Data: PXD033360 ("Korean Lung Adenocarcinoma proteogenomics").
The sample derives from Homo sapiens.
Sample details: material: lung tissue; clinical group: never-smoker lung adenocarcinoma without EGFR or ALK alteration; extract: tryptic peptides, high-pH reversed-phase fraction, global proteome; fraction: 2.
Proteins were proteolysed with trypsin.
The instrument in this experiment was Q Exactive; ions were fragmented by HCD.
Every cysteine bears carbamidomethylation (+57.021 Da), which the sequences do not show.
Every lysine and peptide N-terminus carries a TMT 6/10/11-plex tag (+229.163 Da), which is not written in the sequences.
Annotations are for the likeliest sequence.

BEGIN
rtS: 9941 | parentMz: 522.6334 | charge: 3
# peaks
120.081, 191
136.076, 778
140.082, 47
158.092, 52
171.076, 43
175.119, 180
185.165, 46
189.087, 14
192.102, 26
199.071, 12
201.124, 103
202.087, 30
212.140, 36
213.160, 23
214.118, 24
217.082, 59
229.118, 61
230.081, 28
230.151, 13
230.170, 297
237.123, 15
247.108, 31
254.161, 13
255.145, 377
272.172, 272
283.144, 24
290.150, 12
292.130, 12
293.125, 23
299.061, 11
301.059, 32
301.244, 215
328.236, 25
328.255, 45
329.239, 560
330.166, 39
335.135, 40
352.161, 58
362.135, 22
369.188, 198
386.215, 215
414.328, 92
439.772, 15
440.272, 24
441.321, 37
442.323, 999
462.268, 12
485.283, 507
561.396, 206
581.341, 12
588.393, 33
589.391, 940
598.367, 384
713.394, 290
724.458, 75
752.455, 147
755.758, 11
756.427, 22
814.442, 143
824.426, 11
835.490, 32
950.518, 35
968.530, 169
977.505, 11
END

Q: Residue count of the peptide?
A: 11 amino acid residues.

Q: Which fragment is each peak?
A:
| m/z | ion |
|---|---|
| 175.119 | y1 |
| 272.172 | y2 |
| 386.215 | y3 |
| 485.283 | y4 |
| 598.367 | y5 |
| 713.394 | y6 |
| 814.442 | y7 |
| 977.505 | y8 |
| 329.239 | b1 |
| 442.323 | b2 |
| 589.391 | b3 |
| 752.455 | b4 |
| 968.530 | b6 |
| 158.092 | y1-NH3 |
| 254.161 | y2-H2O |
| 255.145 | y2-NH3 |
| 369.188 | y3-NH3 |
| 581.341 | y5-NH3 |
| 835.490 | b5-H2O |
| 950.518 | b6-H2O |
| 301.244 | a1 |
| 414.328 | a2 |
| 561.396 | a3 |
| 724.458 | a4 |
| 185.165 | internal LV-CO |
| 189.087 | internal TD-CO |
| 199.071 | internal TD-H2O |
| 201.124 | internal DL-CO |
| 213.160 | internal LV |
| 214.118 | internal VN |
| 217.082 | internal TD |
| 229.118 | internal DL |
| 330.166 | internal TDL |
| 120.081 | immonium F |
| 136.076 | immonium Y |
| 230.170 | whole tag |

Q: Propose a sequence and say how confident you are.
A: VLFYTDLVNPR
Conf.: high
Close rivals: none in contention

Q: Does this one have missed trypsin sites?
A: Count: 0.

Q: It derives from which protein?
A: Nidogen-2 (NID2, Q14112), residues 1222 to 1232.

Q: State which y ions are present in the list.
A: y1, y2, y3, y4, y5, y6, y7 and y8.